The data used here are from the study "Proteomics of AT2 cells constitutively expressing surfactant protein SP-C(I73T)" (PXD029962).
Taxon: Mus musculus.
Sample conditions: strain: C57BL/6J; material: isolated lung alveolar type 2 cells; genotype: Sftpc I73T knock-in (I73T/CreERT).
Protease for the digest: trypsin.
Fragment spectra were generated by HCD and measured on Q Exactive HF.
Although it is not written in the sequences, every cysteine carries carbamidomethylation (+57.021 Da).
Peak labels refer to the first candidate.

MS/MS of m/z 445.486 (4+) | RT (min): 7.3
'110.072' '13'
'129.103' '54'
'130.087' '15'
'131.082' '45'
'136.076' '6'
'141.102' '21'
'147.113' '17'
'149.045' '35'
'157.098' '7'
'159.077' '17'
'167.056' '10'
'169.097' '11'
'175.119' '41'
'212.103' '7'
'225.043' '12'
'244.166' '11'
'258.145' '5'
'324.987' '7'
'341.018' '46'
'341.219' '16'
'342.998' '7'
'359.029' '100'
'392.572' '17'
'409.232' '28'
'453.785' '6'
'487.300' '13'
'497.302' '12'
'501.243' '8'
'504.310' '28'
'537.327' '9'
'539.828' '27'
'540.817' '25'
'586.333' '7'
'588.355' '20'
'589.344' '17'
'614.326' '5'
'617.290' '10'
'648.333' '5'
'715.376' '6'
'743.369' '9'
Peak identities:
- y1-H2O, 129.10
- y1-NH3, 130.09
- y1, 147.11
- y2, 244.17
- y3, 341.22
ID: KVNQQPNANDKNSPPK (prob. 60%)
Neutral mass: 1777.915 Da